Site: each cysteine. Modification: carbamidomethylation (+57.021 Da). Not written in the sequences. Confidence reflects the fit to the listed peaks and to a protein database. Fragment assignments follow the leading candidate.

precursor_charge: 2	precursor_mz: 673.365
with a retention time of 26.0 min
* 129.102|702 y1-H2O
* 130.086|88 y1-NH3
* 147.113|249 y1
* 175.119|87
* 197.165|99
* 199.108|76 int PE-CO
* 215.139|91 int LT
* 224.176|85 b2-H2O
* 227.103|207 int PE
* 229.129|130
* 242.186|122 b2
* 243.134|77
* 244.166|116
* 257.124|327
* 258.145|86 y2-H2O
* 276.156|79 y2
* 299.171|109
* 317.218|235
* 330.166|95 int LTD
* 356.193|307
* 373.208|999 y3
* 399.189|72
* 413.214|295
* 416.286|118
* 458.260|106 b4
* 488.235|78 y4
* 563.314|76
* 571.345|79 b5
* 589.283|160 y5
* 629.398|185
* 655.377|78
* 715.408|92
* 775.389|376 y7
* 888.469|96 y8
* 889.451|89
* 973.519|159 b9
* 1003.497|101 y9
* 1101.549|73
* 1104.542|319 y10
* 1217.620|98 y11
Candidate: KLTDISVTDPEK
Conf.: 0.99
Runners-up: none
Modifications: none | Chemical formula: C58H100N14O22 | Calculated mass: 1344.7137 Da | Backbone bonds with an ion: 10 of 11 | Protein match: U6 snRNA-associated Sm-like protein LSm2 (LSM2, Q9Y333) | Order not shown by the fragments: S6-V7

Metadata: The sample was obtained from Homo sapiens. Sample conditions: clinical group: histologically normal; time: adult; material: monocytes; extract: basic reversed-phase peptide fractionation; method: basic reversed-phase fractionation, LTQ Orbitrap Elite; fraction: 20. Fragmentation was carried out by HCD.